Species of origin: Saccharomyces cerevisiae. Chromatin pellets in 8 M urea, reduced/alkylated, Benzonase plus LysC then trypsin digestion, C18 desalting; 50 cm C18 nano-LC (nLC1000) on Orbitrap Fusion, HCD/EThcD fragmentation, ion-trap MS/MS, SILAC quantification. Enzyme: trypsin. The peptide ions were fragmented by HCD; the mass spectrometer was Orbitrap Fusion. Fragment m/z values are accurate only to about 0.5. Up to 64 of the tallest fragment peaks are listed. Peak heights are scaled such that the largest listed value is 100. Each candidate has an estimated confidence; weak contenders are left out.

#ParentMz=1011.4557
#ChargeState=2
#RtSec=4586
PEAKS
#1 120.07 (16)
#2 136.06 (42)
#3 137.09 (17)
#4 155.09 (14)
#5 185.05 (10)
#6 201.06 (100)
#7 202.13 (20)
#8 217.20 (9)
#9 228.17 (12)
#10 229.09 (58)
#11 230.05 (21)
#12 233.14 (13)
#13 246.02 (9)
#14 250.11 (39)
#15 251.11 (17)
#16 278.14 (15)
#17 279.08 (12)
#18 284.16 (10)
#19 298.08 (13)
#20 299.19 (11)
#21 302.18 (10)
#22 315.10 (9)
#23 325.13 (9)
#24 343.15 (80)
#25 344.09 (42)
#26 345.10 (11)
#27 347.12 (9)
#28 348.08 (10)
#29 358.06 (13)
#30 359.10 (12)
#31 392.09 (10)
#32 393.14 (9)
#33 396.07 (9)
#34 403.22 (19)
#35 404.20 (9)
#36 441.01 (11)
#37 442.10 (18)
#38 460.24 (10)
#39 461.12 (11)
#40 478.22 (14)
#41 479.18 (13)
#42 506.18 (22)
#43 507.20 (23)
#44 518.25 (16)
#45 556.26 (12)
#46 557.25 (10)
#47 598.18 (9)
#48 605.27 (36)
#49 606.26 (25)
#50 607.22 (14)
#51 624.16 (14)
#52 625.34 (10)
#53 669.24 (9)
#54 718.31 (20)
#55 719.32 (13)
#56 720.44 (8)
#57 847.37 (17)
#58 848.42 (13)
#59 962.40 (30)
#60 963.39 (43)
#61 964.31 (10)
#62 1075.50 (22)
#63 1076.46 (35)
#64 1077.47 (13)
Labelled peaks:
120.07: F immonium
136.06: Y immonium
155.09: y1+
201.06: a2+
229.09: b2+
284.16: y2-H2O+
302.18: y2+
315.10: a3+
325.13: b3-H2O+
343.15: b3+
403.22: y3+
478.22: a4+
506.18: b4+
518.25: y4+
605.27: y5+
669.24: b5+
718.31: y6+
847.37: y7+
962.40: y8+
1075.50: y9+
Putative peptide: DLNYYDYLDELSDTFK[Label:13C(6)15N(2)]
Estimated confidence: 99%
Could also be: none
Precursor error: -3.2 ppm | Bond coverage: 13 of 15 | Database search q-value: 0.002 | Residues whose order the peaks leave open: D1-L2, D6-Y7